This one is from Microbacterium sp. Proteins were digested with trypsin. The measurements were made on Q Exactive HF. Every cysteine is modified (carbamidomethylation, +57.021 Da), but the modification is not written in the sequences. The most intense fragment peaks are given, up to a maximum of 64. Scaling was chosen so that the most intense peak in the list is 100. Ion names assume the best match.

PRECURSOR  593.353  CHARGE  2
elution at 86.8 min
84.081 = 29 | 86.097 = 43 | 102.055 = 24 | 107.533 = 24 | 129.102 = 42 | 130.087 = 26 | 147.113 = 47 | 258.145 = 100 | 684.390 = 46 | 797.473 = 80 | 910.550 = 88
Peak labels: y1 +K = 147.11, b5 = 684.39, b6 +I = 797.47, b7 +L = 910.55, y1-H2O = 129.10, y1-NH3 = 130.09, y2-H2O = 258.15, Imm-K-NH3 = 84.08, Imm-L/I = 86.10, Imm-E = 102.06
Plausible peptides:
1. WRLVEILEK [firm, 99%]
Modifications: none | Molecular formula: C56H92N14O14 | Share of listed intensity explained: 96% | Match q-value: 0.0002 | Measured neutral mass: 1184.691 Da